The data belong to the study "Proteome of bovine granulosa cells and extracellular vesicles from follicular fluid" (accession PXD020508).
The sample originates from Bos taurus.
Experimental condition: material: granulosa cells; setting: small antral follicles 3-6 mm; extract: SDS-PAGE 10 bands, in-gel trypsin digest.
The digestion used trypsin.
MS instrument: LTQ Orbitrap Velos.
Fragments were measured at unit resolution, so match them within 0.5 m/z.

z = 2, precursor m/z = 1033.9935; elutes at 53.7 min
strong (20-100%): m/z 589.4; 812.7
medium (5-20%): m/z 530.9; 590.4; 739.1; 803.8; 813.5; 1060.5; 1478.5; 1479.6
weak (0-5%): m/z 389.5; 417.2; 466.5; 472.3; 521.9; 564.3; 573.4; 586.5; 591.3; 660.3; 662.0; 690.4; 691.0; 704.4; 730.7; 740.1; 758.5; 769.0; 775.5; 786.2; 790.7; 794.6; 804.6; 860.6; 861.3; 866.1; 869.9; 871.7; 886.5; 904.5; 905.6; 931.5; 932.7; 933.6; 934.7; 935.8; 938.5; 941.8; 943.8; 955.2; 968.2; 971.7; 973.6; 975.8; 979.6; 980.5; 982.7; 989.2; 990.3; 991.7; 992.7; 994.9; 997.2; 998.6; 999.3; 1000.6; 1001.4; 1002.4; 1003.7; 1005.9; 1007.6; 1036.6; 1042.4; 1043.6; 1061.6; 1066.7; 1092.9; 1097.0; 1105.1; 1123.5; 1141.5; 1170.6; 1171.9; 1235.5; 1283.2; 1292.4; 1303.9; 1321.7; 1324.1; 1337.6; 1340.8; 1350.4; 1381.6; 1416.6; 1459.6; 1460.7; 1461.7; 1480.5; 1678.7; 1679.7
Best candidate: GTVADFPGFDERADAETLR
Est. probability: 0.99
Modifications: none | Share of listed intensity explained: 62% | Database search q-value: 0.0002 | From protein: Annexin A5 (ANXA5, P81287)
Ion assignments:
  389.5 y3
  530.9 y9 2+
  589.4 y5
  590.4 y5 13C
  690.4 y12 2+
  739.1 y13 2+
  775.5 y7
  803.8 y14-H2O 2+ or y14-NH3 2+
  812.7 y14 2+
  869.9 y15 2+
  931.5 y8
  1042.4 y9-H2O
  1043.6 y9-NH3
  1060.5 y9
  1061.6 y9 13C
  1459.6 y13-NH3
  1460.7 b14-H2O
  1478.5 b14
  1479.6 b14 13C
  1678.7 b16
  1679.7 b16 13C